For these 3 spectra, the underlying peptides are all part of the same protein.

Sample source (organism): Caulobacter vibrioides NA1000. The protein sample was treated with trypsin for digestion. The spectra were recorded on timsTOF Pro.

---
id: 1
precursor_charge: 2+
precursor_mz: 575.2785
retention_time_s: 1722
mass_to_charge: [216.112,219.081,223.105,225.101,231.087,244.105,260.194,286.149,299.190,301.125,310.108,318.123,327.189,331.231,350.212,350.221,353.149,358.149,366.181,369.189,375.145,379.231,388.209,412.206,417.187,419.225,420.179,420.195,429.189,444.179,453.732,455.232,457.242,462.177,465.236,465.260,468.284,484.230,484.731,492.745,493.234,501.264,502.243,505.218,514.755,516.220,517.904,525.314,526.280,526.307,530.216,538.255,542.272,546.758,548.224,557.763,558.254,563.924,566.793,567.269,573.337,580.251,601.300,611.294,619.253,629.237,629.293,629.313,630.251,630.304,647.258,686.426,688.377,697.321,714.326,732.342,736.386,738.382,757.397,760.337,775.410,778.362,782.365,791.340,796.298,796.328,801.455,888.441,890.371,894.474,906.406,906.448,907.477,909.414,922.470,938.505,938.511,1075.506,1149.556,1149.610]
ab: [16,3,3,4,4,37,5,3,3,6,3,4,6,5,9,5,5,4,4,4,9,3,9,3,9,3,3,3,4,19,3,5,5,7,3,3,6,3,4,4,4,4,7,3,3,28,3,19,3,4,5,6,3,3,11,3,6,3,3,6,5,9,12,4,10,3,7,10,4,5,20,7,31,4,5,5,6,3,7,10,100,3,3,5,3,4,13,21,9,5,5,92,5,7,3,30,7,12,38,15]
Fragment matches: y2 260.194; y3 331.231; y4 468.284; y5 525.314; y6 688.377; y7 775.410; y7 2+ 388.209; y8 906.448; y8 2+ 453.732; y9 2+ 546.758; b2 244.105; b3 375.145; b4 462.177; b8 890.371; y7-H2O 757.397; y8-H2O 888.441; y9-NH3 1075.506; y9-NH3 2+ 538.255; a2 216.112; MS internal 219.081; WM internal 318.123; YGH internal 358.149; YGHA internal 429.189
Shortlist:
- GWMSYGHALK 0.99

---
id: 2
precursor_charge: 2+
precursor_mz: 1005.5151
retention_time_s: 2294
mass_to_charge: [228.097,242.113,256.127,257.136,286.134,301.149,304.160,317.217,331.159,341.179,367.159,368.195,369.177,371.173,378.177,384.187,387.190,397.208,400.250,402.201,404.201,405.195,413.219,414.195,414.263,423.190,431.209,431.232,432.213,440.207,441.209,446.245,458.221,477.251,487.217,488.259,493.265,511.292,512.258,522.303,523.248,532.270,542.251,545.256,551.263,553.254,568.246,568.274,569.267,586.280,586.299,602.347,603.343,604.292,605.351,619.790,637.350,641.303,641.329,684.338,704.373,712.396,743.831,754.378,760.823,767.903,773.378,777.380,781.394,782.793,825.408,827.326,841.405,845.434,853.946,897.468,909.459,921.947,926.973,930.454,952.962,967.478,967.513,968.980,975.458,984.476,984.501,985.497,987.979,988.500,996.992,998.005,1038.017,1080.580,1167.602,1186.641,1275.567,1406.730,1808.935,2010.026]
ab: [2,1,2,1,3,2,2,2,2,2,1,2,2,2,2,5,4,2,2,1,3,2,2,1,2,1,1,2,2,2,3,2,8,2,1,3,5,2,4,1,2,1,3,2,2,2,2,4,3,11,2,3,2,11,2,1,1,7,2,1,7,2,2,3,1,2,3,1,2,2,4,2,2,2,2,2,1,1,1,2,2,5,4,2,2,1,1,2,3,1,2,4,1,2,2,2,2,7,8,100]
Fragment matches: y2 304.160; y4 512.258; y5 641.303; y6 754.378; y7 825.408; y9 967.513; y10 1080.580; y11 1167.602; y14 1406.730; y15 2+ 767.903; b4 405.195; b6 604.292; b10 930.454; b18 2+ 853.946; y10-NH3 2+ 532.270; b4-H2O 387.190; b5-H2O 458.221; b6-H2O 586.280; b18-NH3 2+ 845.434; b19-H2O 2+ 909.459; p-NH3 2+ 996.992; p 2010.026; TAQ internal 301.149; AQPA internal 368.195; TTAQ internal 402.201
Shortlist:
- TTTTAQPAASLAAALEHAER 0.99

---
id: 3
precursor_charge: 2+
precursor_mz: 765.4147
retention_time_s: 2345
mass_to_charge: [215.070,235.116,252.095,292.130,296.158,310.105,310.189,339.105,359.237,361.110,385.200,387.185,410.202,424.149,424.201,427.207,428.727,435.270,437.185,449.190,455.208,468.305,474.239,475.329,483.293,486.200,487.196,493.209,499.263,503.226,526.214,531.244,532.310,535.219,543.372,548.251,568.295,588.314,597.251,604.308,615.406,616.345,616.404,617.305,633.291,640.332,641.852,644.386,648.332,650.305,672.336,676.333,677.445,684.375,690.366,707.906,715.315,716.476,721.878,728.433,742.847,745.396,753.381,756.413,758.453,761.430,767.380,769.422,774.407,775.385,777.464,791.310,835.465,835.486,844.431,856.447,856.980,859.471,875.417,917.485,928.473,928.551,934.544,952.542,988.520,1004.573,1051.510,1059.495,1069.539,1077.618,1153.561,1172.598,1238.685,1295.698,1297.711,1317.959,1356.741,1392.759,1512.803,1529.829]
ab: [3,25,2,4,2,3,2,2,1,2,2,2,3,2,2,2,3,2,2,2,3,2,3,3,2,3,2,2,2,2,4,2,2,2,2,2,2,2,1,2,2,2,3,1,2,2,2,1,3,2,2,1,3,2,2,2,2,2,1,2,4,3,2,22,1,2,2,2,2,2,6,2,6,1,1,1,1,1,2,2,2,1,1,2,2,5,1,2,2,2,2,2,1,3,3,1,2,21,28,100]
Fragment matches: y3 359.237; y5 543.372; y7 777.464; y9 1004.573; y11 1238.685; y12 1295.698; y13 1392.759; b2 235.116; b4 455.208; b7 753.381; b4-H2O 437.185; b11-H2O 1153.561; a4 427.207; p-H2O 2+ 756.413; GYA internal 292.130; PGYAN internal 503.226
Shortlist:
- HPGYANLYAAILAR 0.99

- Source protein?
  Tetratricopeptide repeat family protein (CCNA_03228, A0A0H3CBU7).

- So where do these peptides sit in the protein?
  TTTTAQPAASLAAALEHAER (2-21), HPGYANLYAAILAR (246-259), GWMSYGHALK (283-292).

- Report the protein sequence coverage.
  44 of 673 residues; coverage 7%.